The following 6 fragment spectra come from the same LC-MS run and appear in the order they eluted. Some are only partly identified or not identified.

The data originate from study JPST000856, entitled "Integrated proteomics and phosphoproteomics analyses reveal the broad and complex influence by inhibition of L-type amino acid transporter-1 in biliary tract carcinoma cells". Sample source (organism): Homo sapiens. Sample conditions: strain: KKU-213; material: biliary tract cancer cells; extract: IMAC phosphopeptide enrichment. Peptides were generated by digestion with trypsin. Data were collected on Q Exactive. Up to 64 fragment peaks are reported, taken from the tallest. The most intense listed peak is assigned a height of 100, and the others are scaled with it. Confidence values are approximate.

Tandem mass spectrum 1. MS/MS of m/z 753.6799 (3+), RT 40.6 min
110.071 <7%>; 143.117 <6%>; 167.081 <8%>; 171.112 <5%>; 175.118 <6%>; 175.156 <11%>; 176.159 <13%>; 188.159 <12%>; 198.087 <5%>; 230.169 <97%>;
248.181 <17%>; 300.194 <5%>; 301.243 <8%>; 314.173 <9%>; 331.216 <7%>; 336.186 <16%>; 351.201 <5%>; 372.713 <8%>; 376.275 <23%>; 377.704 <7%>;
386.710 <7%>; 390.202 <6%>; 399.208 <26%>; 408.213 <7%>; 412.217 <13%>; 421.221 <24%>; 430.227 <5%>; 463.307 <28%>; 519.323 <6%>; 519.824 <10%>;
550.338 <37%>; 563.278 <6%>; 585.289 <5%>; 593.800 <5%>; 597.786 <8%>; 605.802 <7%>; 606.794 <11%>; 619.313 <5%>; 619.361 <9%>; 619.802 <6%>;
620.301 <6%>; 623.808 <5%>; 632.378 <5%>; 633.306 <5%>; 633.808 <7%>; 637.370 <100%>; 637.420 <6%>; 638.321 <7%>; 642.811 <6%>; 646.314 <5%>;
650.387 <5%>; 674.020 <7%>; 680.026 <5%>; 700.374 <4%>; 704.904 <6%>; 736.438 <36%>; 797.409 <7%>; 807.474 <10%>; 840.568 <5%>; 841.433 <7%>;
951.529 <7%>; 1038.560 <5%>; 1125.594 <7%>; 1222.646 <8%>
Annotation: 376.275 (y1); 463.307 (y2); 550.338 (y3); 637.370 (y4); 736.438 (y5); 807.474 (y6); 951.529 (y8); 1038.560 (y9); 1125.594 (y10); 1222.646 (y11); 331.216 (b1); 619.361 (y4-18); 336.186 (b4-98^2+); 386.710 (b5-98^2+); 230.169 (tag ion)
Suggested sequence: (+229.16)-TS(+79.97)RDTS(+79.97)PSSGSAVSSSK(+229.16) 70%; (+229.16)-TS(+79.97)RDTSPS(+79.97)SGSAVSSSK(+229.16) 10%; (+229.16)-T(+79.97)SRDTS(+79.97)PSSGSAVSSSK(+229.16) 5%
Species: Homo sapiens

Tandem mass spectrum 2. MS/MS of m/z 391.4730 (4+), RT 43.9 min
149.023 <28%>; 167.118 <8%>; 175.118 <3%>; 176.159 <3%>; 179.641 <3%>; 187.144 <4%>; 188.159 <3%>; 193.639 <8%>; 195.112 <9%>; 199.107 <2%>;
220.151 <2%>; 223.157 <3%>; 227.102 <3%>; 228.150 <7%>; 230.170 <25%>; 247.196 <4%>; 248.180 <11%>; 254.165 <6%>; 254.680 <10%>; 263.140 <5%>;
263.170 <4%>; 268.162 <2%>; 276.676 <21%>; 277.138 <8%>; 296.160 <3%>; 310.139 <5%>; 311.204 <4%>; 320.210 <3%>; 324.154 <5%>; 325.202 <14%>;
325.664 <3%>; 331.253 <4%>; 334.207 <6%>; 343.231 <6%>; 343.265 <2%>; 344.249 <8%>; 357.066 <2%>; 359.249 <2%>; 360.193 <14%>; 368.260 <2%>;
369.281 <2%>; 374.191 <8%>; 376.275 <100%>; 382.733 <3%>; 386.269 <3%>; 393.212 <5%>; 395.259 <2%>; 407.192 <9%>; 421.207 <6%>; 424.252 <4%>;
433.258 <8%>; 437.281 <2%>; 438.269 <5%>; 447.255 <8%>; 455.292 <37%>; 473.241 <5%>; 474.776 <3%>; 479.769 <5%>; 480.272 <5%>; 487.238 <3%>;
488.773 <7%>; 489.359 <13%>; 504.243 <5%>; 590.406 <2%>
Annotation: 376.275 (y1); 489.359 (y2); 590.406 (y3); 386.269 (b1); 193.639 (b1^2+); 277.138 (b2^2+); 325.664 (b3^2+); 374.191 (b4^2+); 487.238 (b6^2+); 359.249 (y1-17); 455.292 (b2-98); 228.150 (b2-98^2+); 276.676 (b3-98^2+); 325.202 (b4-98^2+); 488.773 (b7-98^2+); 167.118 (int. PP-28); 195.112 (int. PP); 199.107 (int. PE-28); 227.102 (int. PE); 324.154 (int. PPE); 421.207 (int. PPPE); 230.170 (tag ion)
Suggested sequence: (+229.16)-RS(+79.97)PPPETIK(+229.16) 99%
Bond coverage: 7 of 8
Species: Homo sapiens

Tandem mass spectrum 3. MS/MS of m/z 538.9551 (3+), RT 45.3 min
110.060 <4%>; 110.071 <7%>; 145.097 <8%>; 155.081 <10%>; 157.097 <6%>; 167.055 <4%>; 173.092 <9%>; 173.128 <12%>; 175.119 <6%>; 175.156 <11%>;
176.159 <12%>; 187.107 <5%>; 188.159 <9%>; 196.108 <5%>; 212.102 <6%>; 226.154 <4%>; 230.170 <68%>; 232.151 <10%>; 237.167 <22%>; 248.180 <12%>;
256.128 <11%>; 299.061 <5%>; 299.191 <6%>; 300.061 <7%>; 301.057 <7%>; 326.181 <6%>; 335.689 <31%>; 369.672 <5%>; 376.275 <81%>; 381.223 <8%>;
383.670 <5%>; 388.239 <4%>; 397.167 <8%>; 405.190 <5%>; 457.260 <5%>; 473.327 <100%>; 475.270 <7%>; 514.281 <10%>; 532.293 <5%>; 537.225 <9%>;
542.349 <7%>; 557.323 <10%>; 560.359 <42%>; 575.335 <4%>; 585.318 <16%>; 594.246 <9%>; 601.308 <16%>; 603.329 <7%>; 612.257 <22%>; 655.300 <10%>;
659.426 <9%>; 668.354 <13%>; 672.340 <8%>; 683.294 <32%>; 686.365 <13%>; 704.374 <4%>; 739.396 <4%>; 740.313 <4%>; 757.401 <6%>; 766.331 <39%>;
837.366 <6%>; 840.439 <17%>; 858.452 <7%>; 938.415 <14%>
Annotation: 376.275 (y1); 473.327 (y2); 237.167 (y2^2+); 560.359 (y3); 659.426 (y4); 397.167 (b1); 612.257 (b4); 683.294 (b5); 542.349 (y3-18); 457.260 (b3-98); 537.225 (b3-18); 514.281 (b4-98); 594.246 (b4-18); 585.318 (b5-98); 686.365 (b6-98); 766.331 (b6-18); 757.401 (b7-98); 837.366 (b7-18); 858.452 (b8-98); 938.415 (b8-18); 655.300 (a5); 145.097 (int. AT-28); 155.081 (int. AT-18); 173.092 (int. AT); 187.107 (int. VS); 230.170 (tag ion)
Suggested sequence: (+229.16)-S(+79.97)GTGATATVSPK(+229.16) 98%
Bond coverage: 7 of 11
Species: Homo sapiens

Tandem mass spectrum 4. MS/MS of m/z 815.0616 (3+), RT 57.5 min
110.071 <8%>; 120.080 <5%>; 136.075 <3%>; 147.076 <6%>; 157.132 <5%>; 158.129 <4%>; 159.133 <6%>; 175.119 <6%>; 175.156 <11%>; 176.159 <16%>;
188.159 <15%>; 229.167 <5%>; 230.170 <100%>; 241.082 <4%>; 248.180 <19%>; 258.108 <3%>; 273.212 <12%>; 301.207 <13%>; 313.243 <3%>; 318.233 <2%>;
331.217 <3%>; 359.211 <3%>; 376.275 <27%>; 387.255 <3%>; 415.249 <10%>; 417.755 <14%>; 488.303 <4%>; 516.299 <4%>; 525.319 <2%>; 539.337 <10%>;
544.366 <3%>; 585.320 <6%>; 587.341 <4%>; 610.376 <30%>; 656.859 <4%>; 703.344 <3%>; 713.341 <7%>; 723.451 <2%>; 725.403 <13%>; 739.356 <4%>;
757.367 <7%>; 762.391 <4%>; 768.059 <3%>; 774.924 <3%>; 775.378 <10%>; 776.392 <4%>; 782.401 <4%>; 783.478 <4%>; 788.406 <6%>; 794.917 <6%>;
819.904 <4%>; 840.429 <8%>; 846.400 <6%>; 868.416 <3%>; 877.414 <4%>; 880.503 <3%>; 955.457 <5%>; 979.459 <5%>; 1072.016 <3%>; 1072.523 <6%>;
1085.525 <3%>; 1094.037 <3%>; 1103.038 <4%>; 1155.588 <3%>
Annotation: 376.275 (y1); 539.337 (y2); 610.376 (y3); 725.403 (y4); 840.429 (y5); 955.457 (y6); 656.859 (y7^2+); 794.917 (y9^2+); 301.207 (b1); 415.249 (b2); 516.299 (b3); 585.320 (b4-98); 757.367 (b6-98); 868.416 (b12-98^2+); 273.212 (a1); 387.255 (a2); 488.303 (a3); 782.401 (parent-98^3+); 703.344 (int. K(+229.16)DDD); 120.080 (immonium F); 136.075 (immonium Y); 230.170 (tag ion)
Suggested sequence: (+229.16)-ANTS(+79.97)GDFEK(+229.16)DDDAYK(+229.16) 98%
Bond coverage: 11 of 14

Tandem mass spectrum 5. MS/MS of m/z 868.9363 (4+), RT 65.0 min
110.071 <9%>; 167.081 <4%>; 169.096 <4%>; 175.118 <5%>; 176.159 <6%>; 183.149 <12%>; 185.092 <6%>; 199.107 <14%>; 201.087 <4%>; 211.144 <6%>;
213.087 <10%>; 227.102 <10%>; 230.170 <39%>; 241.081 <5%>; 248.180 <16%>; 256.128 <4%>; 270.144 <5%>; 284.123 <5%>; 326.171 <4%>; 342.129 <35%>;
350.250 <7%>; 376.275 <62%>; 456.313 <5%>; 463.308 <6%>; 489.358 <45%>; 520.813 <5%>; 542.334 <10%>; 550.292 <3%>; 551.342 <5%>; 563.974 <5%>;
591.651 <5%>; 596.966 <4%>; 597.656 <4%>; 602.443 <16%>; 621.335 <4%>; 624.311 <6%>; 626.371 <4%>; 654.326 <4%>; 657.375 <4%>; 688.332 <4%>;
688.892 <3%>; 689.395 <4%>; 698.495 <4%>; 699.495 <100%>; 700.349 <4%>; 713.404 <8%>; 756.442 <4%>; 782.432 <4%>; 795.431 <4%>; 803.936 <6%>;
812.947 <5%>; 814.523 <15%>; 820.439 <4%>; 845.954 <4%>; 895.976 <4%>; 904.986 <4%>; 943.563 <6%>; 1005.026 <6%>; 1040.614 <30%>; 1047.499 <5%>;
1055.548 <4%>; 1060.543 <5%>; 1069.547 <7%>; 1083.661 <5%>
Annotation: 376.275 (y1); 489.358 (y2); 602.443 (y3); 699.495 (y4); 350.250 (y4^2+); 814.523 (y5); 943.563 (y6); 1040.614 (y7); 520.813 (y7^2+); 456.313 (b4-98^2+); 1083.661 (b6-98); 542.334 (b6-98^2+); 812.947 (b11-98^2+); 183.149 (int. PL-28); 185.092 (int. DP-28); 199.107 (int. PE-28); 201.087 (int. AE); 211.144 (int. PL); 213.087 (int. DP); 227.102 (int. PE); 326.171 (int. EVP); 342.129 (int. PED); 110.071 (immonium H); 230.170 (tag ion)
Suggested sequence: (+229.16)-RK(+229.16)VS(+79.97)GDSSHTET(+79.97)TAEEVPEDPLLK(+229.16) 25%; (+229.16)-RK(+229.16)VS(+79.97)GDSSHTETT(+79.97)AEEVPEDPLLK(+229.16) 25%; (+229.16)-RK(+229.16)VS(+79.97)GDSS(+79.97)HTETTAEEVPEDPLLK(+229.16) 10%; (+229.16)-RK(+229.16)VS(+79.97)GDS(+79.97)SHTETTAEEVPEDPLLK(+229.16) 10%; something else 30%

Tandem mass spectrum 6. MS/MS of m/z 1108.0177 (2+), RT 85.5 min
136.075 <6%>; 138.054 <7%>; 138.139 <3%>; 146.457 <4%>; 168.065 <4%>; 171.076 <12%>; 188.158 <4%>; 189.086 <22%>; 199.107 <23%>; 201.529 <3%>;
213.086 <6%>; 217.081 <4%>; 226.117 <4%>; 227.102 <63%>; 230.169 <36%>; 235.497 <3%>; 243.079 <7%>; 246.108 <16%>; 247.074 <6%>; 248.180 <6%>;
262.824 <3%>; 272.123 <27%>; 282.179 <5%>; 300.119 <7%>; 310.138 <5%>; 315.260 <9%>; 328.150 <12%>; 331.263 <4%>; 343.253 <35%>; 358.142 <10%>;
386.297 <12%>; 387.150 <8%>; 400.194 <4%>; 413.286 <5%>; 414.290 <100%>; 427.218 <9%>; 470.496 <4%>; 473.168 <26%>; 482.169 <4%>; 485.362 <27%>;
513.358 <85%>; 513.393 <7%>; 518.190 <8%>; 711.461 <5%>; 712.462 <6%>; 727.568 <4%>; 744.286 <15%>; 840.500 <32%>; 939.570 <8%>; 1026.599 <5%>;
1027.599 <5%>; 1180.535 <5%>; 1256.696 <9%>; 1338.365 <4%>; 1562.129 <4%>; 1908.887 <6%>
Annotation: 343.253 (b1); 414.290 (b2); 513.358 (b3); 711.461 (b5); 840.500 (b6); 939.570 (b7); 1026.599 (b8); 1256.696 (b10); 189.086 (y2-98); 315.260 (a1); 386.297 (a2); 485.362 (a3); 199.107 (int. PT); 217.081 (int. DT); 227.102 (int. PE); 247.074 (int. MD); 310.138 (int. PTE-18); 328.150 (int. PTE); 358.142 (int. PEM); 427.218 (int. VPTE); 473.168 (int. PEMD); 230.169 (tag ion); 1027.599 (b8 isotope)
Suggested sequence: (+229.16)-LAVPTEVSTEVPEMDTS(+79.97)T 60%; (+229.16)-LAVPTEVSTEVPEMDT(+79.97)ST 30%; (+229.16)-LAVPTEVSTEVPEMDTST(+79.97) 5%
Species: Homo sapiens